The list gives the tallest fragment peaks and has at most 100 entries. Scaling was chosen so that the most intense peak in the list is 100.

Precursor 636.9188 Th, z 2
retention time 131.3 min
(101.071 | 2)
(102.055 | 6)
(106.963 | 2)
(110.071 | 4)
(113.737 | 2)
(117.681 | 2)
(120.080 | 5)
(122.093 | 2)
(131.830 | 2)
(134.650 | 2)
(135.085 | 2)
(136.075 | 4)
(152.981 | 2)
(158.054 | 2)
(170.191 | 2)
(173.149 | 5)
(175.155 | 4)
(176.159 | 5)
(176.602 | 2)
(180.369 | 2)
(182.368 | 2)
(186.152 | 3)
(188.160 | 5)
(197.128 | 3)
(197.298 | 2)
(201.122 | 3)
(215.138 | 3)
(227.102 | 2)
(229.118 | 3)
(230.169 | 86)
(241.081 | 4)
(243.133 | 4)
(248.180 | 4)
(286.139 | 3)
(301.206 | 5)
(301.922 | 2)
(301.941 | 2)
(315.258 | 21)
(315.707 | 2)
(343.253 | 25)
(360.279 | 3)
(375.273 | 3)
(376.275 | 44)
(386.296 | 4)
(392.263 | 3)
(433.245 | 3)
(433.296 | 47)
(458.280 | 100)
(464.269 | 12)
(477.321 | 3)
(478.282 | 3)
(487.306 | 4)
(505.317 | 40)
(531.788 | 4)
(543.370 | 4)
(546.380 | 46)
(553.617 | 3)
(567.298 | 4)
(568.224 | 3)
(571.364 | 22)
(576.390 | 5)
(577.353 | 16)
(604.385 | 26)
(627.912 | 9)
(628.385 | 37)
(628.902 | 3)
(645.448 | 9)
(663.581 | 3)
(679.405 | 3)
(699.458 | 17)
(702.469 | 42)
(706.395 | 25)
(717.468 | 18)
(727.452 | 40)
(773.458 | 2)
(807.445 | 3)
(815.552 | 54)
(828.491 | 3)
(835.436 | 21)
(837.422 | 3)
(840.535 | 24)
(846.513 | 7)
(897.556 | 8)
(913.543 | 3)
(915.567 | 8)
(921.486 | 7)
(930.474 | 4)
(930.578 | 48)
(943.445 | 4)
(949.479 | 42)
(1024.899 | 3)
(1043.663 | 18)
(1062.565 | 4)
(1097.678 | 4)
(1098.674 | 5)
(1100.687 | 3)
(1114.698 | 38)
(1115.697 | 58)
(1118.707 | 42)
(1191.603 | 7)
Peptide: [TMT6plex]-IDLGVLGK[TMT6plex]
Est. probability: 99%
Modified residues: a TMT 6/10/11-plex tag on the N-terminus and a TMT 6/10/11-plex tag on K8
Elemental formula: C53[13C]8H107N11[15N]2O15
Mass error: +0.9 ppm
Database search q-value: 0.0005
Source protein: Phosphoglucomutase 1 (PGM1, A0ABI7YEA0)
Protein positions: 183-190
Protein's organism: Felis catus
Measured neutral mass: 1271.823 Da
Ion assignments: 376.275 -> y1; 433.296 -> y2; 546.380 -> y3; 645.448 -> y4; 702.469 -> y5; 815.552 -> y6; 930.578 -> y7; 343.253 -> b1; 458.280 -> b2; 571.364 -> b3; 628.385 -> b4; 727.452 -> b5; 840.535 -> b6; 897.556 -> b7; 315.258 -> a1; 543.370 -> a3; 699.458 -> a5; 627.912 -> prec-H2O^2; 201.122 -> int. DL-CO; 229.118 -> int. DL; 286.139 -> int. DLG; 230.169 -> intact tag

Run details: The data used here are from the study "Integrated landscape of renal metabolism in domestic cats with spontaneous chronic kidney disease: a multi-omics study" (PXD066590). This one is from Felis catus. Sample conditions: material: kidney cortex. The protease here was trypsin. Instrument = Orbitrap Fusion Lumos.